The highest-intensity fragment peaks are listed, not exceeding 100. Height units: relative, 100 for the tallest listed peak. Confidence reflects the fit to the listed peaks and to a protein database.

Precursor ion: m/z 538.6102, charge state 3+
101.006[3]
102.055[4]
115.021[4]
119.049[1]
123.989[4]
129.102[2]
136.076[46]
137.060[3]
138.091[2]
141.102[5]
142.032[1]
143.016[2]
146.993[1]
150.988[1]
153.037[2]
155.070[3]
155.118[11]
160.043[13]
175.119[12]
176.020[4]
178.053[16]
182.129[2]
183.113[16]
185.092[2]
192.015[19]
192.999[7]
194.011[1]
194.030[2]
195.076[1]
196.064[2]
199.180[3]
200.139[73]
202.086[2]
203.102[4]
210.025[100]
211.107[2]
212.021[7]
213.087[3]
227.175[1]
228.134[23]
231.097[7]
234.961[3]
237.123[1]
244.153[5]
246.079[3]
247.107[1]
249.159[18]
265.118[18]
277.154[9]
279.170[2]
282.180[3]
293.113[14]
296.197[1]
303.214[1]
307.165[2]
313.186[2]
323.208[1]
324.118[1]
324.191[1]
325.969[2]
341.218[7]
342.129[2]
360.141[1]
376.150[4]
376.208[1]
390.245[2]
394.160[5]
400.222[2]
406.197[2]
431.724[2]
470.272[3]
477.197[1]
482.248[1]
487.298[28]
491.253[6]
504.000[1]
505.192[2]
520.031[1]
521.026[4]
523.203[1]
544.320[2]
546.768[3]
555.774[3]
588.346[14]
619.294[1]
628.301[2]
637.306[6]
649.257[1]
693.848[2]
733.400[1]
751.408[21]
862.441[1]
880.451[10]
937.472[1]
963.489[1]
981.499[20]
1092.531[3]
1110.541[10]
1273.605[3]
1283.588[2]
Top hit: NLIYETEYTPSKR
Confidence: 99%
Mods: none; Formula: C72H112N18O24; Calculated monoisotopic mass: 1612.8097 Da; Explained intensity: 61%; Cleavages seen: 11 of 12; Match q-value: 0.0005; Neutral mass: 1612.809 Da; Residues the ladder does not order: N1-L2
Peaks accounted for:
m/z 200.139: a2
m/z 136.076: Y immonium
m/z 487.298: y4
m/z 228.134: b2
m/z 751.408: y6
m/z 981.499: y8
m/z 265.118: internal YT
m/z 249.159: internal IY-CO
m/z 588.346: y5
m/z 293.113: internal YE
m/z 175.119: y1
m/z 880.451: y7
m/z 1110.541: y9
m/z 277.154: internal IY
m/z 341.218: b3
m/z 231.097: internal ET
m/z 491.253: y8^2
m/z 637.306: y10^2
m/z 394.160: internal YET
m/z 244.153: y4^2
m/z 102.055: E immonium
m/z 203.102: internal ET-CO
m/z 376.150: internal YET-H2O
m/z 213.087: internal ET-H2O
m/z 546.768: y9-H2O^2
m/z 199.180: internal LI-CO
m/z 555.774: y9^2
m/z 1092.531: y9-H2O
m/z 1273.605: y10
m/z 470.272: y4-NH3
m/z 342.129: internal ETE-H2O
m/z 185.092: internal PS
m/z 693.848: y11^2
m/z 628.301: y10-H2O^2
m/z 390.245: y3
m/z 313.186: internal PSK
m/z 431.724: y7-H2O^2
m/z 406.197: internal IYE
m/z 211.107: b2-NH3
m/z 247.107: internal YT-H2O
m/z 482.248: y8-H2O^2
m/z 523.203: internal YETE
m/z 237.123: internal YT-CO
m/z 376.208: y6^2
m/z 227.175: internal LI
m/z 963.489: y8-H2O
m/z 862.441: y7-H2O
m/z 733.400: y6-H2O
m/z 324.191: b3-NH3
m/z 360.141: internal ETE
m/z 323.208: b3-H2O
m/z 303.214: y2

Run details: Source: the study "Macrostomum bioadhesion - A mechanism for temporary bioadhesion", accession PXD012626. The sample under study is from Macrostomum lignano. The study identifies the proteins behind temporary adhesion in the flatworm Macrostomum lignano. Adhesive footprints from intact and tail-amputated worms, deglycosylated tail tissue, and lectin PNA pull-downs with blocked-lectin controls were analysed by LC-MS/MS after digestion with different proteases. Sample details: strain: DV1; material: adhesive footprints. Digestion protease: trypsin. Mass spectrometer Q Exactive, fragmentation HCD.